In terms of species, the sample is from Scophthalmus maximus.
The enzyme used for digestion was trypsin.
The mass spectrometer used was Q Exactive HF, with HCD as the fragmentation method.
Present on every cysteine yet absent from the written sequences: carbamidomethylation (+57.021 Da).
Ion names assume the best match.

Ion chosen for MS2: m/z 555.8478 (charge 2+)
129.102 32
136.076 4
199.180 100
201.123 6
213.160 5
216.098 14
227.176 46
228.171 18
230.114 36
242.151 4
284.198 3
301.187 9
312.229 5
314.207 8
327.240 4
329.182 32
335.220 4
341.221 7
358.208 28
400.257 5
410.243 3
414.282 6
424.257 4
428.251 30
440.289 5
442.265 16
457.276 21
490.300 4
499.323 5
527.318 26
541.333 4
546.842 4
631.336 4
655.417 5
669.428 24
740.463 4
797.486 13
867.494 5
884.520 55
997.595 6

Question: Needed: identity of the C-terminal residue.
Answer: N, that is, asparagine.

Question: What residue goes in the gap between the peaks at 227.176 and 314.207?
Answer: gap=87.031; residue=serine (S); residue mass=87.032

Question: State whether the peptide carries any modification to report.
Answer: No, nothing to report.

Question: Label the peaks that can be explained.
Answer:
230.114 → y2
358.208 → y3
457.276 → y4
669.428 → y6
335.220 → y6^2
740.463 → y7
797.486 → y8
884.520 → y9
997.595 → y10
227.176 → b2
314.207 → b3
442.265 → b5
867.494 → y9-NH3
490.300 → y10-H2O^2
424.257 → b5-H2O
199.180 → a2
546.842 → precursor-H2O^2
201.123 → int LS
213.160 → int IV
216.098 → int SGA
228.171 → int VK
242.151 → int GAI
284.198 → int AIV
312.229 → int IVV
327.240 → int VVK
329.182 → int LSGA
341.221 → int GAIV

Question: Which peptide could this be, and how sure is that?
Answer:
- ILSGAIVVKPN (confidence 0.99)

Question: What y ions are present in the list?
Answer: y2, y3, y4, y6, y7, y8, y9 and y10.

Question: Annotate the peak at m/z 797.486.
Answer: What appears at m/z 797.486 is y8, namely the last 8 residues (GAIVVKPN), charge 1+.

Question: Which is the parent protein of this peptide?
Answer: Flavin-containing monooxygenase (SMAX5B_017607, A0A2U9C3Z0), residues 580 to 590 (not unique: other genes encoding it, 2).